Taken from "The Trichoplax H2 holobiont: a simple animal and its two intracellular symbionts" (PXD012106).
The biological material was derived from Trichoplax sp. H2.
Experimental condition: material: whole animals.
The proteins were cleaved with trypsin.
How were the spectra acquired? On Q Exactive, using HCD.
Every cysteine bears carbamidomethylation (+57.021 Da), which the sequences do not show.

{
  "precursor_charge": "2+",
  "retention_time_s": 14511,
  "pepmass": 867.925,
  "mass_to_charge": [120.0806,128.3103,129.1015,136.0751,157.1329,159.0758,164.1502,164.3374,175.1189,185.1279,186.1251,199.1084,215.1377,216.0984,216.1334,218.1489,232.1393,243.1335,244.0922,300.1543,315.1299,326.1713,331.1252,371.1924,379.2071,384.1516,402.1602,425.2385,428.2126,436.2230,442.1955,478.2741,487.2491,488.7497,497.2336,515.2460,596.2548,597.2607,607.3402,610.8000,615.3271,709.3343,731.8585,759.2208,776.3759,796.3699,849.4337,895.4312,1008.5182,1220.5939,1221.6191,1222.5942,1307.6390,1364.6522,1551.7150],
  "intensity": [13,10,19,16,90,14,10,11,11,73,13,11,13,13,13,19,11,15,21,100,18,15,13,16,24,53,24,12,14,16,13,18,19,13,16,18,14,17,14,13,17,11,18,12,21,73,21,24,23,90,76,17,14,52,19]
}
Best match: ALDAGSPDLVSLCSMAK
Match probability: 0.99
PTMs: only the fixed ones
Elemental formula: C72H123N19O26S2
Explained intensity: 59%
Cleavages seen: 12 of 16
Protein: Isobutyryl-CoA dehydrogenase, mitochondrial (TRIADDRAFT_33057, B3SC38)
Measured neutral mass: 1733.835 Da
Residues the ladder does not order: A1-L2, P7-D8, S14-M15, A16-K17
Ions assigned: {"y1-H2O": 129.1015, "a2": 157.1329, "b2": 185.1279, "AGS internal": 216.0984, "y2": 218.1489, "DAG internal": 244.0922, "b3": 300.1543, "PDL internal": 326.1713, "DAGS internal": 331.1252, "b4": 371.1924, "PDLV internal": 425.2385, "b5": 428.2126, "y4": 436.2230, "a6": 487.2491, "b6-H2O": 497.2336, "b6": 515.2460, "y5": 596.2548, "y11(2+)": 610.8000, "y6": 709.3343, "y7": 796.3699, "y8": 895.4312, "y9": 1008.5182, "y11": 1220.5939, "y12": 1307.6390, "y13": 1364.6522}